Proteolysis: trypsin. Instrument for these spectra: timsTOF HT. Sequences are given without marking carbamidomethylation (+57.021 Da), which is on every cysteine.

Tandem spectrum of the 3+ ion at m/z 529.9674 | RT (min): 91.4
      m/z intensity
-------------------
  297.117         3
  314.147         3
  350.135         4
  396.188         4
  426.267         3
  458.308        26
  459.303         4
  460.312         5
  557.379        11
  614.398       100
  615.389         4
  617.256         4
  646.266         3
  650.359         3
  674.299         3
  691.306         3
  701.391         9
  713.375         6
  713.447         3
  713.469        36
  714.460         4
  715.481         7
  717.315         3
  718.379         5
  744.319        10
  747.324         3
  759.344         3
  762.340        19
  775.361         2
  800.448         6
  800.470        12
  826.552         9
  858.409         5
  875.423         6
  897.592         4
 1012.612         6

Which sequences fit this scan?
GNAAVYDALVGVGLLR
Confidence: 0.99

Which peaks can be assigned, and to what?
614.398: y6, 713.469: y7, 458.308: y4, 762.340: b8, 557.379: y5, 826.552: y8, 1012.612: y10, 875.423: b9, 858.409: b9-NH3, 897.592: y9, 350.135: internal YDA, 396.188: b5-NH3, 297.117: b4-NH3, 691.306: b7, 314.147: b4

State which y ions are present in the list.
y4, y5, y6, y7, y8, y9 and y10.

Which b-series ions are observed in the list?
b4, b7, b8 and b9.